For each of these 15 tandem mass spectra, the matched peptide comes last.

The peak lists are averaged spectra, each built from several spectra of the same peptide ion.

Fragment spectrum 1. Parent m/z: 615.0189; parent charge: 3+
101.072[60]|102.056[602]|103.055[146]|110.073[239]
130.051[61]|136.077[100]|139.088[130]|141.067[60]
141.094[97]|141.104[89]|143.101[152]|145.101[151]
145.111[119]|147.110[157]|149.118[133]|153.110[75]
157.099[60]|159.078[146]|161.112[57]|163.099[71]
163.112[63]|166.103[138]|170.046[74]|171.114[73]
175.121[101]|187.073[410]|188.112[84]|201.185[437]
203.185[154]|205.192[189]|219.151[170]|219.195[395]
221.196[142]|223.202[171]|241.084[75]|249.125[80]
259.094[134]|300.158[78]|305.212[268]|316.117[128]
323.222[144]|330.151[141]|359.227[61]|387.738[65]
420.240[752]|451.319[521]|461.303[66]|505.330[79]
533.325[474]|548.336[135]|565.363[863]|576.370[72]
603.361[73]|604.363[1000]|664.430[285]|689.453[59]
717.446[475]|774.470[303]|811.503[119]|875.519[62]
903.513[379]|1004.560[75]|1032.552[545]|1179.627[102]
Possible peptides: {"(itraq8)-DIALGEEFVNK(itraq8)": "99%"}
PTMs: an iTRAQ 8-plex tag on the N-terminus and an iTRAQ 8-plex tag on K11 | Protein: Malate dehydrogenase (mdh, P61889) | Species: Escherichia coli
Fragment assignments: 451.319: y1 | 565.363: y2 | 664.430: y3 | 811.503: y4 | 420.240: b1 | 533.325: b2 | 604.363: b3 | 717.446: b4 | 774.470: b5 | 903.513: b6 | 1032.552: b7 | 1179.627: b8 | 548.336: y2-NH3 | 505.330: a2 | 576.370: a3 | 689.453: a4 | 875.519: a6 | 1004.560: a7 | 159.078: GE-CO internal | 171.114: LG internal | 187.073: GE internal | 241.084: EE-H2O internal | 259.094: EE internal | 300.158: LGE internal | 316.117: GEE internal | 102.056: imm(E) | 305.212: cleaved tag

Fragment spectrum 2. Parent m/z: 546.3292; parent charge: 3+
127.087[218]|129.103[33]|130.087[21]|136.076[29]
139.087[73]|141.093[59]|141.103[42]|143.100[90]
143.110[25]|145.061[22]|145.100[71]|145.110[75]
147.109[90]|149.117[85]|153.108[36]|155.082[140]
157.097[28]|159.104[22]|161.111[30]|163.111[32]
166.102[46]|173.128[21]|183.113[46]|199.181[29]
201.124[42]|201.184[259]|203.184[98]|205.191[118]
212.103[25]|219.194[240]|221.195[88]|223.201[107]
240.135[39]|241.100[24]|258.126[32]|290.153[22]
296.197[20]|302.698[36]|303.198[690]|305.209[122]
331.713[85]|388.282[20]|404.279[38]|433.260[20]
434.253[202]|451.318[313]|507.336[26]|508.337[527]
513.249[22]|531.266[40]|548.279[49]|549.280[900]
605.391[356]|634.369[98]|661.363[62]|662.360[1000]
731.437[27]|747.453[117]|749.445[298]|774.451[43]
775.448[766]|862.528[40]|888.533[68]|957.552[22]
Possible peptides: {"(itraq8)-EDLLISGPGK(itraq8)": "99%"}
PTMs: an iTRAQ 8-plex tag on the N-terminus and an iTRAQ 8-plex tag on K10 | Protein: NADH-quinone oxidoreductase subunit I (nuoI, P0AFD6) | Species: Escherichia coli
Fragment assignments: 451.318: y1 | 508.337: y2 | 605.391: y3 | 303.198: y3++ | 331.713: y4++ | 749.445: y5 | 862.528: y6 | 434.253: b1 | 549.280: b2 | 662.360: b3 | 775.448: b4 | 888.533: b5 | 731.437: y5-H2O | 531.266: b2-H2O | 957.552: b6-H2O | 634.369: a3 | 747.453: a4 | 127.087: GP-CO internal | 145.061: SG internal | 155.082: GP internal | 173.128: IS-CO internal | 183.113: IS-H2O internal | 201.124: IS internal | 212.103: GPG internal | 305.209: cleaved tag

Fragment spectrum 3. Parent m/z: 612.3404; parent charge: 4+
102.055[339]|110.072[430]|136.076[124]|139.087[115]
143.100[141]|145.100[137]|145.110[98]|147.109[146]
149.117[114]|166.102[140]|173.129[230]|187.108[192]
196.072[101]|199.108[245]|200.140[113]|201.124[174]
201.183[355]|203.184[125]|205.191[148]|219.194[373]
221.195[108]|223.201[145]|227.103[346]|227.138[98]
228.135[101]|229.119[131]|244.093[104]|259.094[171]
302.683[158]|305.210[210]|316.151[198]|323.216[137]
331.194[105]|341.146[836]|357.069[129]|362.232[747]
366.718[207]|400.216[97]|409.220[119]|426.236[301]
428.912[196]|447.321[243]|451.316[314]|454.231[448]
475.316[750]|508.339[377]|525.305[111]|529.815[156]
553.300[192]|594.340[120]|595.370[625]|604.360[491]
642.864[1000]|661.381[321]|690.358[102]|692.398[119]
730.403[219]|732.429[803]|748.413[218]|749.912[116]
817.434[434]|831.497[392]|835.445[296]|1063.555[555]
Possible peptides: {"(itraq8)-GIEGSSLDVPENIVHSGK(itraq8)": "99%"}
PTMs: an iTRAQ 8-plex tag on the N-terminus and an iTRAQ 8-plex tag on K18 | Protein: Nucleotide-binding protein YajQ (yajQ, P0A8E7) | Species: Escherichia coli
Fragment assignments: 451.316: y1 | 508.339: y2 | 595.370: y3 | 732.429: y4 | 366.718: y4++ | 831.497: y5 | 529.815: y7++ | 594.340: y8++ | 642.864: y9++ | 428.912: y9+++ | 692.398: y10++ | 749.912: y11++ | 362.232: b1 | 475.316: b2 | 604.360: b3 | 661.381: b4 | 748.413: b5 | 835.445: b6 | 1063.555: b8 | 730.403: b5-H2O | 817.434: b6-H2O | 447.321: a2 | 173.129: SL-CO internal | 199.108: PE-CO internal | 200.140: NI-CO internal | 201.124: SL internal | 227.103: PE internal | 228.135: NI internal | 229.119: LD internal | 244.093: EN internal | 316.151: SLD internal | 341.146: PEN internal | 454.231: PENI internal | 553.300: PENIV internal | 690.358: PENIVH internal | 102.055: imm(E) | 110.072: imm(H) | 305.210: cleaved tag

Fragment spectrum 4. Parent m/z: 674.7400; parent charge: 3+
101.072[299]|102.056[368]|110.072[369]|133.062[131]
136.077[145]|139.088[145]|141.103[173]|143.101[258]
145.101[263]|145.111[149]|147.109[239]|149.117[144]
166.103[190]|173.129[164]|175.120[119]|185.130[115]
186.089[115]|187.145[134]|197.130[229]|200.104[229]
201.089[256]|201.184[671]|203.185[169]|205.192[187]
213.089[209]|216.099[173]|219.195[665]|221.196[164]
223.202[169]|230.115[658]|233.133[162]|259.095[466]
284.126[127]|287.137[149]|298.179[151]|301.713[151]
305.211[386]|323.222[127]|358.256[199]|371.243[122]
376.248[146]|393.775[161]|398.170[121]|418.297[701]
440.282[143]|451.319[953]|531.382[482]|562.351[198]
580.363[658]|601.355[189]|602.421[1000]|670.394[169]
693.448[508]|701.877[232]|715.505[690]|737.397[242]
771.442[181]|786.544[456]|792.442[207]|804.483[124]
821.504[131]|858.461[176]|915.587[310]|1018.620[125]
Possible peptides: {"(itraq8)-ILALAETNAQLEK(itraq8)": "99%"}
PTMs: an iTRAQ 8-plex tag on the N-terminus and an iTRAQ 8-plex tag on K13
Fragment assignments: 451.319: y1 | 580.363: y2 | 693.448: y3 | 821.504: y4 | 418.297: b1 | 531.382: b2 | 602.421: b3 | 715.505: b4 | 786.544: b5 | 915.587: b6 | 562.351: y2-H2O | 804.483: y4-NH3 | 287.137: TNA internal | 101.072: imm(Q) | 102.056: imm(E) | 305.211: cleaved tag

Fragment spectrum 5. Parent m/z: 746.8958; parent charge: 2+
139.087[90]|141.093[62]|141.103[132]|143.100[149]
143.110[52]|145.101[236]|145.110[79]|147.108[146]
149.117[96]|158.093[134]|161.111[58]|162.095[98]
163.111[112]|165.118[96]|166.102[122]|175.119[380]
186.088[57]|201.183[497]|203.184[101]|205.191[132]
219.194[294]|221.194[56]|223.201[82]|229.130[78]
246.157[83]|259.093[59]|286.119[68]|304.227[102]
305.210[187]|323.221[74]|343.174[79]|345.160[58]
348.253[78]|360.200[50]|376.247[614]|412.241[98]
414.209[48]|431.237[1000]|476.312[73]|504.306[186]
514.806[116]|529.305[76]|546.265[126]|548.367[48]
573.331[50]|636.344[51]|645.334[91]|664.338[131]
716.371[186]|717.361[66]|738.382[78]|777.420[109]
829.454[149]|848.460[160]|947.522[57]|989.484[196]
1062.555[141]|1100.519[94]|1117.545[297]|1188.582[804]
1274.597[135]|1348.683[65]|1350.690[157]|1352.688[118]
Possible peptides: {"(itraq8)-AQC(cam)LAVDANAR": "99%"}
PTMs: an iTRAQ 8-plex tag on the N-terminus and carbamidomethylation on C3 | Protein: Hydroxylamine reductase (hcp, P75825) | Species: Escherichia coli
Fragment assignments: 175.119: y1 | 246.157: y2 | 360.200: y3 | 431.237: y4 | 546.265: y5 | 645.334: y6 | 716.371: y7 | 829.454: y8 | 989.484: y9 | 1117.545: y10 | 376.247: b1 | 504.306: b2 | 664.338: b3 | 777.420: b4 | 848.460: b5 | 947.522: b6 | 1062.555: b7 | 158.093: y1-NH3 | 229.130: y2-NH3 | 343.174: y3-NH3 | 414.209: y4-NH3 | 1100.519: y10-NH3 | 348.253: a1 | 476.312: a2 | 636.344: a3 | 738.382: p-NH3++ | 186.088: AN internal | 345.160: C(cam)LA internal | 305.210: cleaved tag

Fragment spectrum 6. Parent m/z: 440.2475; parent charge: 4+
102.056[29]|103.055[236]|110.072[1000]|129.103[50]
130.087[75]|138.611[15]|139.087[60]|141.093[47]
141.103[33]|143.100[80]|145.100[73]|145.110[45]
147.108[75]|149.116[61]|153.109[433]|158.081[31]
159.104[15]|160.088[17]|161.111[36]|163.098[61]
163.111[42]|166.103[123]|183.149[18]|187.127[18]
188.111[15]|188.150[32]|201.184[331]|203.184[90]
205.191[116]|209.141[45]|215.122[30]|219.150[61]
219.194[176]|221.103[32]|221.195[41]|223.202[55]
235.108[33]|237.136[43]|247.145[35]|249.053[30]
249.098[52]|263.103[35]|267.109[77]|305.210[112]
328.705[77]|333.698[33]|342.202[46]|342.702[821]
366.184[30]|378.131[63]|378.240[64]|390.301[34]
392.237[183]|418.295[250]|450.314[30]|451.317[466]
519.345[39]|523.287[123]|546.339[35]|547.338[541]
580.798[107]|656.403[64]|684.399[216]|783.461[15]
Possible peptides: {"(itraq8)-IEHVFDDFK(itraq8)": "99%"}
PTMs: an iTRAQ 8-plex tag on the N-terminus and an iTRAQ 8-plex tag on K9 | Protein: Peroxiredoxin Bcp (bcp, P0AE52) | Species: Escherichia coli
Fragment assignments: 451.317: y1 | 418.295: b1 | 547.338: b2 | 684.399: b3 | 342.702: b3++ | 783.461: b4 | 392.237: b4++ | 523.287: b6++ | 580.798: b7++ | 333.698: b3-H2O++ | 390.301: a1 | 519.345: a2 | 656.403: a3 | 209.141: HV-CO internal | 219.150: VF-CO internal | 235.108: FD-CO internal | 237.136: HV internal | 247.145: VF internal | 249.098: EH-H2O internal | 263.103: FD internal | 267.109: EH internal | 378.131: FDD internal | 102.056: imm(E) | 110.072: imm(H) | 305.210: cleaved tag

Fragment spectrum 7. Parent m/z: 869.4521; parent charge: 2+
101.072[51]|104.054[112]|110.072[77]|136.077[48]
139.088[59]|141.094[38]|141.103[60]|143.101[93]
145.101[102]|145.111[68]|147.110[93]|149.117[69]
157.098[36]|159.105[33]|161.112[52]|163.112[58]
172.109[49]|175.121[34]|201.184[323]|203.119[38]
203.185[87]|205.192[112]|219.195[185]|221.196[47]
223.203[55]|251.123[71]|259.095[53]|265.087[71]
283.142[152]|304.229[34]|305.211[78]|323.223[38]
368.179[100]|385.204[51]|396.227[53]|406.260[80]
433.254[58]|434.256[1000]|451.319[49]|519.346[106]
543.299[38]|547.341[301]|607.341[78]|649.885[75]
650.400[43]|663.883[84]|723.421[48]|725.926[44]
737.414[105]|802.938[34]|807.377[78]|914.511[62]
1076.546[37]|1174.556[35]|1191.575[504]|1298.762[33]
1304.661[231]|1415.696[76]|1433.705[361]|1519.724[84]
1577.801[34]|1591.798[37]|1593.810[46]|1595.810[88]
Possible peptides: {"(itraq8)-EIPMRPGQLFMD": "99%"}
PTMs: an iTRAQ 8-plex tag on the N-terminus
Fragment assignments: 265.087: y2 | 807.377: y7 | 1191.575: y10 | 1304.661: y11 | 434.256: b1 | 547.341: b2 | 607.341: b8++ | 663.883: b9++ | 737.414: b10++ | 802.938: b11++ | 1174.556: y10-NH3 | 914.511: b5-NH3 | 406.260: a1 | 519.346: a2 | 283.142: PGQ internal | 385.204: PMR internal | 396.227: PGQL internal | 543.299: PGQLF internal | 101.072: imm(Q) | 104.054: imm(M) | 305.211: cleaved tag

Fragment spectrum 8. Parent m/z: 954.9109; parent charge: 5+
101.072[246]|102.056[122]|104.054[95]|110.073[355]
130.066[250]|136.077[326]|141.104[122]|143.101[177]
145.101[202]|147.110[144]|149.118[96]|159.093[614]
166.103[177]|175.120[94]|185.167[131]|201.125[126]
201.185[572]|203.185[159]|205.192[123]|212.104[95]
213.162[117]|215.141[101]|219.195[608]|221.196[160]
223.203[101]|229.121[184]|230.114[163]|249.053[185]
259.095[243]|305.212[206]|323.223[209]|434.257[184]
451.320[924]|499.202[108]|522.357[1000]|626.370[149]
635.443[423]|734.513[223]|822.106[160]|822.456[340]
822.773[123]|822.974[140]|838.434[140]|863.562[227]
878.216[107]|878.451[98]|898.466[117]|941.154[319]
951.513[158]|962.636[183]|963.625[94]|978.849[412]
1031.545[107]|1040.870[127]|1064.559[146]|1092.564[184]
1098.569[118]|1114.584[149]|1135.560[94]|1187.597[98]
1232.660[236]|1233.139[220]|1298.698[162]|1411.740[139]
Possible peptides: {"(itraq8)-EFEQIYPK(itraq8)PGWVEHDPMEIWATQSSTLVEVLAK(itraq8)": "99%"}
PTMs: an iTRAQ 8-plex tag on the N-terminus, an iTRAQ 8-plex tag on K8 and an iTRAQ 8-plex tag on K33 | Protein: Glycerol kinase (glpK, P0A6F3) | Species: Escherichia coli
Fragment assignments: 451.320: y1 | 522.357: y2 | 635.443: y3 | 734.513: y4 | 863.562: y5 | 962.636: y6 | 434.257: b1 | 838.434: b4 | 951.513: b5 | 1114.584: b6 | 822.456: b8++ | 1232.660: b15++ | 822.106: b15+++ | 941.154: b18+++ | 978.849: b19+++ | 1040.870: b20+++ | 1064.559: b21+++ | 185.167: LV-CO internal | 201.125: VE-CO internal | 212.104: TQ-H2O internal | 213.162: LV internal | 215.141: TL internal | 229.121: VE internal | 230.114: TQ internal | 101.072: imm(Q) | 102.056: imm(E) | 104.054: imm(M) | 110.073: imm(H) | 136.077: imm(Y) | 159.093: imm(W) | 305.212: cleaved tag | 963.625: y6 M+1

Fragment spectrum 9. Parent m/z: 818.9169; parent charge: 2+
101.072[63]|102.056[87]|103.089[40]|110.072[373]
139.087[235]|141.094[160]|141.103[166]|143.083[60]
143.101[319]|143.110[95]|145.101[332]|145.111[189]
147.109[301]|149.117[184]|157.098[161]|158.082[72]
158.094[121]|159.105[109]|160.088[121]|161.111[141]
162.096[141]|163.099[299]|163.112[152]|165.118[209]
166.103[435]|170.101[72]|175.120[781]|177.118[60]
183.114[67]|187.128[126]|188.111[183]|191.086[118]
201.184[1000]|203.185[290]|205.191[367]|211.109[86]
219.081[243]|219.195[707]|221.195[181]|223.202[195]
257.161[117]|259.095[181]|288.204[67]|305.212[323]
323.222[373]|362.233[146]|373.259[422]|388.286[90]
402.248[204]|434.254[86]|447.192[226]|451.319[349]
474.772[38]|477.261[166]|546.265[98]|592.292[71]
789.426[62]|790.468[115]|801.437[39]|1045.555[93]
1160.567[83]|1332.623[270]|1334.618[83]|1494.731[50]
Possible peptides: {"(itraq8)-GN(deam)DVMIANDNLR": "99%"}
PTMs: an iTRAQ 8-plex tag on the N-terminus and deamidation on N2 | Protein: Trk system potassium uptake protein TrkA (trkA, P0AGI8) | Species: Escherichia coli
Fragment assignments: 175.120: y1 | 288.204: y2 | 402.248: y3 | 1045.555: y9 | 1160.567: y10 | 362.233: b1 | 477.261: b2 | 592.292: b3 | 158.094: y1-NH3 | 1332.623: b10-NH3 | 305.212: cleaved tag

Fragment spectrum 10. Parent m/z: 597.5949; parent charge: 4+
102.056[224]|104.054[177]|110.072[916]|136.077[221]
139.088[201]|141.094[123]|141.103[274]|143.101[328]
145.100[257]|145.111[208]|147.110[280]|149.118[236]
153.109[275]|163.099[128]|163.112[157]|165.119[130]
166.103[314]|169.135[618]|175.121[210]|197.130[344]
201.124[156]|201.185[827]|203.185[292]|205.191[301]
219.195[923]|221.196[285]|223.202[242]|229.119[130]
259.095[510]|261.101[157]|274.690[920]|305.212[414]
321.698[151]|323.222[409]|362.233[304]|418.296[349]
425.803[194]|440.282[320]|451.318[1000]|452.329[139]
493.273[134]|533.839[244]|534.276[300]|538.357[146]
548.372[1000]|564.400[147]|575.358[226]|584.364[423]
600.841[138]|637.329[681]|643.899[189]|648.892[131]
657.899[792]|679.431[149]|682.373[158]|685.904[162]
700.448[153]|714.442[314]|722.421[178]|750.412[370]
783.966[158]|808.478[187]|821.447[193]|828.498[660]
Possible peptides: {"(itraq8)-GMSGIAPVLAGAHLEDLK(itraq8)": "99%"}
PTMs: an iTRAQ 8-plex tag on the N-terminus and an iTRAQ 8-plex tag on K18 | Protein: NADH-quinone oxidoreductase subunit G (nuoG, P33602) | Species: Escherichia coli
Fragment assignments: 451.318: y1 | 564.400: y2 | 679.431: y3 | 808.478: y4 | 685.904: y10++ | 783.966: y12++ | 584.364: y14+++ | 362.233: b1 | 493.273: b2 | 637.329: b4 | 750.412: b5 | 821.447: b6 | 722.421: a5 | 102.056: imm(E) | 104.054: imm(M) | 110.072: imm(H) | 305.212: cleaved tag | 452.329: y1 M+1

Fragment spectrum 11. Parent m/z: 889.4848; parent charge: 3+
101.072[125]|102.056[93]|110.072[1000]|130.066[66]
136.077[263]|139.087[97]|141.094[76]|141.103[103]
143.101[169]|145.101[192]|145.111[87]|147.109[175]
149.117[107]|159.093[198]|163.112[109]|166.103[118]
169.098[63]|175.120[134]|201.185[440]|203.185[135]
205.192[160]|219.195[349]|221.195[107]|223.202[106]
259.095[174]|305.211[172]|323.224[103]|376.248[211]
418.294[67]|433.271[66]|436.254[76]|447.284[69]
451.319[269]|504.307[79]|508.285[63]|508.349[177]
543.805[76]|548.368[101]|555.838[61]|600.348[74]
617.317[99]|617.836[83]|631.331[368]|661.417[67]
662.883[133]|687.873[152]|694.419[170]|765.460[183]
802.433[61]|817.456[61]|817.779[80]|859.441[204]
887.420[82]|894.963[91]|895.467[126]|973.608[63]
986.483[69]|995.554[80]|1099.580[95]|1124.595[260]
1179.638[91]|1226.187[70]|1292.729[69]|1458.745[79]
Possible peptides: {"(itraq8)-AAGLSQYEHLIDDAIAWGK(itraq8)": "99%"}
PTMs: an iTRAQ 8-plex tag on the N-terminus and an iTRAQ 8-plex tag on K19 | Protein: Transaldolase A (talA, P0A867) | Species: Escherichia coli
Fragment assignments: 451.319: y1 | 508.349: y2 | 694.419: y3 | 765.460: y4 | 1179.638: y8 | 1292.729: y9 | 376.248: b1 | 447.284: b2 | 504.307: b3 | 995.554: b7 | 1124.595: b8 | 631.331: b9++ | 687.873: b10++ | 859.441: b13++ | 894.963: b14++ | 1099.580: b18-H2O++ | 101.072: imm(Q) | 102.056: imm(E) | 110.072: imm(H) | 136.077: imm(Y) | 159.093: imm(W) | 305.211: cleaved tag | 895.467: b14++ M+1

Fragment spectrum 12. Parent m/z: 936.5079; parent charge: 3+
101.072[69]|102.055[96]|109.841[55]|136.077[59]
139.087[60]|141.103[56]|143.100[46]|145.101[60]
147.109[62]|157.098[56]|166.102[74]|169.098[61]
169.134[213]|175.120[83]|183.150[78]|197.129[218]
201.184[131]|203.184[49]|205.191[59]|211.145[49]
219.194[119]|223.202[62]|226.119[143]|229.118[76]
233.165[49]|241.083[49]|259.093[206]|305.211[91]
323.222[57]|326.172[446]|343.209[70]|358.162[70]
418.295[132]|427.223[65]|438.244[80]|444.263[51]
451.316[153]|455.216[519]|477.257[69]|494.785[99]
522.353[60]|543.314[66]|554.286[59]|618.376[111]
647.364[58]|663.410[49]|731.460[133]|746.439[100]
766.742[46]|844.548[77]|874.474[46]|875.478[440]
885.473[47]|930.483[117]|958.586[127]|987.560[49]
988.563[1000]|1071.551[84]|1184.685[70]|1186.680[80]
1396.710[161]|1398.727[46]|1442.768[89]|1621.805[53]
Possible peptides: {"(itraq8)-IAELLNVEPQPLDGEAQEITPAR": "99%"}
PTMs: an iTRAQ 8-plex tag on the N-terminus | Protein: Ion-translocating oxidoreductase complex subunit B (rsxB, P77223) | Species: Escherichia coli
Fragment assignments: 175.120: y1 | 343.209: y3 | 444.263: y4 | 885.473: y8 | 1071.551: y10 | 1396.710: y13 | 1621.805: y15 | 418.295: b1 | 618.376: b3 | 731.460: b4 | 844.548: b5 | 958.586: b6 | 1186.680: b8 | 326.172: y3-NH3 | 427.223: y4-NH3 | 930.483: p-H2O+++ | 101.072: imm(Q) | 102.055: imm(E) | 305.211: cleaved tag

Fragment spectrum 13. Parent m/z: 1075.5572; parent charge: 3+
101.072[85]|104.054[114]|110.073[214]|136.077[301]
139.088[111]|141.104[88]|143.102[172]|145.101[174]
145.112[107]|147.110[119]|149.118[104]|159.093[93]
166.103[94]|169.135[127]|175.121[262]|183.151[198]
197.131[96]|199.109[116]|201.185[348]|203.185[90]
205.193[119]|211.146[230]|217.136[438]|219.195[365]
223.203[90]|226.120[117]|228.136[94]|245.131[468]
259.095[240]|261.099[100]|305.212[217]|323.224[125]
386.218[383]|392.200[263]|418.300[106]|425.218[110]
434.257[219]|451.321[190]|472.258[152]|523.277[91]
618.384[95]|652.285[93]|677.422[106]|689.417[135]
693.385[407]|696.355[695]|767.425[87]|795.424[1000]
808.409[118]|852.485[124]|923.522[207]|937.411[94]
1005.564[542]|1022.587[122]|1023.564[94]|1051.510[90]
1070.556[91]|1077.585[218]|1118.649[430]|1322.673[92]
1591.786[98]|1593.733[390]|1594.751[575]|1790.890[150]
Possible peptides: {"(itraq8)-DVVAYAVQNGIPVPTFAAAVAYYDSYR": "90%"}
PTMs: an iTRAQ 8-plex tag on the N-terminus
Fragment assignments: 175.121: y1 | 425.218: y3 | 937.411: y7 | 1594.751: y14 | 1790.890: y16 | 618.384: b3 | 689.417: b4 | 852.485: b5 | 923.522: b6 | 1022.587: b7 | 101.072: imm(Q) | 136.077: imm(Y) | 305.212: cleaved tag

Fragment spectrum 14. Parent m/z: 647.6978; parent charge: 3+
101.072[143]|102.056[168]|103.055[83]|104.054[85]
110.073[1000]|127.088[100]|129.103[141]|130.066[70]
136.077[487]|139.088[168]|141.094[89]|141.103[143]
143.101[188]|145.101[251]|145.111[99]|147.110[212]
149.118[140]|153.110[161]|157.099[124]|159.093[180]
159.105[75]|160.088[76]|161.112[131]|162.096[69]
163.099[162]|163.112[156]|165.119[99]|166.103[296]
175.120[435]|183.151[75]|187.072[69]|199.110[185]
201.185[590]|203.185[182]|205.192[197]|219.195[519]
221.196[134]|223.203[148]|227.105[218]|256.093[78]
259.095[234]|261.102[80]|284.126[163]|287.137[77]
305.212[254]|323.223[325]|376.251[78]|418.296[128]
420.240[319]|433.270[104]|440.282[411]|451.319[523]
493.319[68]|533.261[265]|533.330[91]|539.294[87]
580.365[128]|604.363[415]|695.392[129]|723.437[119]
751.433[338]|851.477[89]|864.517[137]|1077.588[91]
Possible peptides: {"(itraq8)-DIAFLPEGVDEK(itraq8)": "99%"}
PTMs: an iTRAQ 8-plex tag on the N-terminus and an iTRAQ 8-plex tag on K12 | Protein: Toxin-antitoxin biofilm protein TabA (tabA, P0AF96) | Species: Escherichia coli
Fragment assignments: 451.319: y1 | 580.365: y2 | 695.392: y3 | 851.477: y5 | 1077.588: y7 | 539.294: y7++ | 420.240: b1 | 533.330: b2 | 604.363: b3 | 751.433: b4 | 864.517: b5 | 723.437: a4 | 102.056: imm(E) | 305.212: cleaved tag

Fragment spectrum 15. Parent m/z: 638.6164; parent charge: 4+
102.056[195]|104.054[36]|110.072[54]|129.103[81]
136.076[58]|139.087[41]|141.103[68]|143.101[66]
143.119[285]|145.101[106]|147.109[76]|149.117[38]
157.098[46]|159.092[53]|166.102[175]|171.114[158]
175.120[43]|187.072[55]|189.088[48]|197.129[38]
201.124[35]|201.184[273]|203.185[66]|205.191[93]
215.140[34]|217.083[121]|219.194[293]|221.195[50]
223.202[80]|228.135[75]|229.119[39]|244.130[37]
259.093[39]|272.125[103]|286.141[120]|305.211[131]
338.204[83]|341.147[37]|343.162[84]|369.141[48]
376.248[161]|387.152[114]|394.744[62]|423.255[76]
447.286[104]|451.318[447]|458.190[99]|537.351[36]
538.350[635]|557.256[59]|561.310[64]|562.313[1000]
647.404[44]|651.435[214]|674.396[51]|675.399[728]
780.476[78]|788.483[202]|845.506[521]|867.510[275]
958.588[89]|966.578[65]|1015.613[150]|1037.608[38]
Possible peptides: {"(itraq8)-AADIIGIGIN(deam)GVDAVSELSK(itraq8)": "99%"}
PTMs: an iTRAQ 8-plex tag on the N-terminus, deamidation on N10 and an iTRAQ 8-plex tag on K20 | Protein: L-arabinose-binding periplasmic protein (araF, P02924) | Species: Escherichia coli
Fragment assignments: 451.318: y1 | 538.350: y2 | 651.435: y3 | 780.476: y4 | 867.510: y5 | 966.578: y6 | 1037.608: y7 | 376.248: b1 | 447.286: b2 | 562.313: b3 | 675.399: b4 | 788.483: b5 | 845.506: b6 | 958.588: b7 | 1015.613: b8 | 647.404: a4 | 129.103: GV-CO internal | 143.119: IG-CO internal | 157.098: GV internal | 171.114: IG internal | 187.072: AD internal | 189.088: SE-CO internal | 201.124: LS internal | 217.083: SE internal | 228.135: GIG internal | 229.119: DI internal | 272.125: N(deam)GV internal | 286.141: GIN(deam) internal | 343.162: GIN(deam)G internal | 387.152: N(deam)GVD internal | 102.056: imm(E) | 305.211: cleaved tag

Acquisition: The sample material stems from Escherichia coli. Fragmentation = HCD.